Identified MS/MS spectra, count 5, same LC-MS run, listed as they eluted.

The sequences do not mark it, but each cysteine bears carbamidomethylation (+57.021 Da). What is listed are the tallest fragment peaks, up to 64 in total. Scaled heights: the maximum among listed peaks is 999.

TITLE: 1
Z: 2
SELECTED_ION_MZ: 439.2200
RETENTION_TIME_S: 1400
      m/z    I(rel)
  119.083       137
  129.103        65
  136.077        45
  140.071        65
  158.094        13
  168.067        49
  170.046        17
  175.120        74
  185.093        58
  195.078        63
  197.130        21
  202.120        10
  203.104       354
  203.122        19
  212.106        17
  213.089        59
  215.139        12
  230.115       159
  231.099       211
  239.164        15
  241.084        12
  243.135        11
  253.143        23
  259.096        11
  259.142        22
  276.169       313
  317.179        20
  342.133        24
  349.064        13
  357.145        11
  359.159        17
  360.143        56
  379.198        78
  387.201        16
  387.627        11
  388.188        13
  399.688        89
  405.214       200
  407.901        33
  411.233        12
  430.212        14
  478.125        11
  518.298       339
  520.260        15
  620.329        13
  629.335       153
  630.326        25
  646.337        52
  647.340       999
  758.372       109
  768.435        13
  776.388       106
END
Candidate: TQ[+0.9840]EIETR (prob. 99%)
Modified residues: deamidation on Q2 | Formula: C35H60N10O16 | Error: +7.5 ppm | Explained intensity: 73% | From protein: Protein phosphatase Slingshot homolog 1 (SSH1, Q8WYL5) | Precursor neutral mass: 876.425 Da
Fragment assignments: 158.094 y1-NH3, 175.120 y1, 203.104 a2, 213.089 b2-H2O, 215.139 EI-CO internal, 231.099 b2, 241.084 Q[+0.9840]E-H2O internal, 243.135 EI internal, 259.096 Q[+0.9840]E internal, 259.142 y2-NH3, 276.169 y2, 342.133 b3-H2O, 360.143 b3, 387.201 y3-H2O, 388.188 y3-NH3, 405.214 y3, 430.212 p-H2O++, 518.298 y4, 629.335 y5-H2O, 647.340 y5, 758.372 y6-H2O, 776.388 y6

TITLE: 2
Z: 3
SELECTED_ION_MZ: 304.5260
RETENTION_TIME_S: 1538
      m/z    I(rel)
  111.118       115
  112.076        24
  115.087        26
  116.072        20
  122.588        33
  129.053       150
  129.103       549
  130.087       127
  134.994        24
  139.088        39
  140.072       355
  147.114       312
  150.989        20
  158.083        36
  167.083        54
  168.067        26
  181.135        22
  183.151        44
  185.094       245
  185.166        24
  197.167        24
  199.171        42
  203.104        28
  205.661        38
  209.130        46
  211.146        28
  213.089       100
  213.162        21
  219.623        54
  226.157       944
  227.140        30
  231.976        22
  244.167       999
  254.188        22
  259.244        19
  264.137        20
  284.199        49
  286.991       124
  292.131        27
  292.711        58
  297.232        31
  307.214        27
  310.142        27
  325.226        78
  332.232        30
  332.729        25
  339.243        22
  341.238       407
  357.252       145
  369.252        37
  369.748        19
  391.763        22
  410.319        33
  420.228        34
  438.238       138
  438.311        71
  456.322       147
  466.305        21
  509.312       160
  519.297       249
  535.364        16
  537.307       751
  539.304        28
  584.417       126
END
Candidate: ETPKVLPK (prob. 99%)
Modified residues: none | Formula: C42H74N10O12 | Error: +8.1 ppm | Explained intensity: 71% | From protein: Protein phosphatase Slingshot homolog 1 (SSH1, Q8WYL5) | Precursor neutral mass: 910.556 Da
Fragment assignments: 122.588 y2++, 129.103 y1-H2O, 130.087 y1-NH3, 147.114 y1, 183.151 LP-CO internal, 185.166 VL-CO internal, 203.104 a2, 211.146 LP internal, 213.089 b2-H2O, 213.162 VL internal, 219.623 b4-H2O++, 226.157 y2-H2O, 227.140 y2-NH3, 244.167 y2, 284.199 y5-NH3++, 292.711 y5++, 310.142 b3-H2O, 325.226 PKV internal, 332.729 y6-NH3++, 339.243 y3-H2O, 341.238 y6++, 357.252 y3, 391.763 y7++, 438.238 b4-H2O, 438.311 y4-H2O, 456.322 y4, 535.364 PKVLP internal, 537.307 b5-H2O, 584.417 y5

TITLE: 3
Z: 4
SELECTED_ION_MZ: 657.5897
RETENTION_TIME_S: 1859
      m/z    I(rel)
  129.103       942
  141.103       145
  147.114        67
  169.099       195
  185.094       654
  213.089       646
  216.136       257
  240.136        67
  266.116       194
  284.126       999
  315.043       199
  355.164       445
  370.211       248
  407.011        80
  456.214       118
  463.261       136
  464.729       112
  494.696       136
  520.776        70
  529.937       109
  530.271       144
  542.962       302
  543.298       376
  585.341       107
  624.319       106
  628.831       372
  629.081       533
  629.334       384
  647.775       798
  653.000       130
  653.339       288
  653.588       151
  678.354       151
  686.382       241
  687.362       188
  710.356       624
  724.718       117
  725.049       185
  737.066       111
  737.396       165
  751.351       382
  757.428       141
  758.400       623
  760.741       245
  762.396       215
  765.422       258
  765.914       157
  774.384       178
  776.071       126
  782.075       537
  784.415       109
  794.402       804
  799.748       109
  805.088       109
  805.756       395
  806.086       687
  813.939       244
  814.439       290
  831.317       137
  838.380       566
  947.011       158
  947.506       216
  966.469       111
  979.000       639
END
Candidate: DPAATSKPSGKPAPENLKSPSWM[+15.9949]SK (prob. 99%)
Modified residues: oxidation on M23 | Formula: C114H183N31O38S | Error: +9.0 ppm | Explained intensity: 69% | From protein: Protein phosphatase Slingshot homolog 1 (SSH1, Q8WYL5) | Precursor neutral mass: 2626.330 Da
Fragment assignments: 129.103 y1-H2O, 141.103 PA-CO internal, 147.114 y1, 169.099 PA internal, 185.094 a2, 213.089 b2, 216.136 y2-H2O, 240.136 PAA internal, 266.116 b3-H2O, 284.126 b3, 355.164 b4, 370.211 KPSG internal, 456.214 b5, 520.776 b11++, 529.937 y14+++, 530.271 y14+++ iso1, 628.831 y24++++, 629.081 y24++++ iso1, 629.334 y24++++ iso2, 653.000 y18+++, 653.339 y18+++ iso1, 678.354 y12-CH4SO++, 710.356 y12++, 724.718 y20+++, 725.049 y20+++ iso1, 751.351 y6, 758.400 y21+++, 774.384 y7-CH4SO, 782.075 y22+++, 794.402 y14++, 805.756 y23+++, 806.086 y23+++ iso1, 838.380 y7, 966.469 y8, 979.000 y18++

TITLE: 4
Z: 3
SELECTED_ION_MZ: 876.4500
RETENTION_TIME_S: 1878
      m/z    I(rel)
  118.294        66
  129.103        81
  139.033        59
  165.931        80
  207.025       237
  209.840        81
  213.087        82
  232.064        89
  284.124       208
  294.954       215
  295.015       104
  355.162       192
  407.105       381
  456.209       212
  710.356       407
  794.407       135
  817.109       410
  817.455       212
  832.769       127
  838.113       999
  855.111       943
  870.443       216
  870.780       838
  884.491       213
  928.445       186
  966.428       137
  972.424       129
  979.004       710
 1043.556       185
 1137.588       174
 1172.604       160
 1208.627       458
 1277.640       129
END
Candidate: DPAATSKPSGKPAPENLKSPSWM[+15.9949]SK (prob. 90%)
Modified residues: oxidation on M23 | Formula: C114H183N31O38S | Error: +8.4 ppm | Explained intensity: 43% | From protein: Protein phosphatase Slingshot homolog 1 (SSH1, Q8WYL5) | Precursor neutral mass: 2626.328 Da
Fragment assignments: 129.103 y1-H2O, 213.087 b2, 284.124 b3, 355.162 b4, 456.209 b5, 710.356 y12++, 855.111 p-CH4SO+++, 870.443 p-H2O+++, 979.004 y18++, 1137.588 b12, 1172.604 y22++, 1208.627 b13

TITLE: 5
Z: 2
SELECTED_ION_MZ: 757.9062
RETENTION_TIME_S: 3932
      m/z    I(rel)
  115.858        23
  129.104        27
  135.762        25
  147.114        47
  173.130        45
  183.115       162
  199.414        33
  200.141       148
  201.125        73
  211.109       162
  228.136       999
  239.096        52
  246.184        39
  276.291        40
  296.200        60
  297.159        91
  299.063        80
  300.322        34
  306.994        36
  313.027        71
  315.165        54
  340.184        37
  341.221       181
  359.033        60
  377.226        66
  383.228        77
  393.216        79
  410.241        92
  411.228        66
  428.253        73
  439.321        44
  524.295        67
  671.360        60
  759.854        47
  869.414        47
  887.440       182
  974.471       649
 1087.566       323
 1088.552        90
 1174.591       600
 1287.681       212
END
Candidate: LNLSLSESFFMVK (prob. 99%)
Modified residues: none | Formula: C70H111N15O20S | Error: +8.4 ppm | Explained intensity: 80% | From protein: Protein phosphatase Slingshot homolog 1 (SSH1, Q8WYL5) | Precursor neutral mass: 1513.798 Da
Fragment assignments: 129.104 y1-H2O, 147.114 y1, 173.130 LS-CO internal, 183.115 LS-H2O internal, 200.141 a2, 201.125 LS internal, 211.109 b2-NH3, 228.136 b2, 246.184 y2, 341.221 b3, 377.226 y3, 410.241 b4-H2O, 411.228 b4-NH3, 428.253 b4, 524.295 y4, 671.360 y5, 887.440 y7, 974.471 y8, 1087.566 y9, 1174.591 y10, 1287.681 y11

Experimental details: In terms of species, the sample is from Homo sapiens. Digestion of the proteins employed trypsin. The data were collected using HCD fragmentation.